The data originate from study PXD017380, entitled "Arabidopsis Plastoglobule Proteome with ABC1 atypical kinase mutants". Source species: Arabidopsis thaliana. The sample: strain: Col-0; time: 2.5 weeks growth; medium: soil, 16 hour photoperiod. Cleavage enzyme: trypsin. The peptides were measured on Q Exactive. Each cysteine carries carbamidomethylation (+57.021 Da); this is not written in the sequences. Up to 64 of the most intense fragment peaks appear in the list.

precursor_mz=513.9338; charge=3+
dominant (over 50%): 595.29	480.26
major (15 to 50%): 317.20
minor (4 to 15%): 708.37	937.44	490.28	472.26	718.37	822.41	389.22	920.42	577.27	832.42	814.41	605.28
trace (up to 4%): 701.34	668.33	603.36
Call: LFQTIDNLDYAAR (0.99)
Modified residues: none
Chemical formula: C69H106N18O22
Calculated mass: 1538.7729 Da
Error: +4.3 ppm
Explained intensity: 92%
Cleavages seen: 7 of 12
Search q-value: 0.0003
Interpreted peaks:
y5 595.29
y4 480.26
y3 317.20
y6 708.37
y8 937.44
b4-18 472.26
b6 718.37
y7 822.41
b3 389.22
y8-17 920.42
y5-18 577.27
b7 832.42
b7-18 814.41
b5 603.36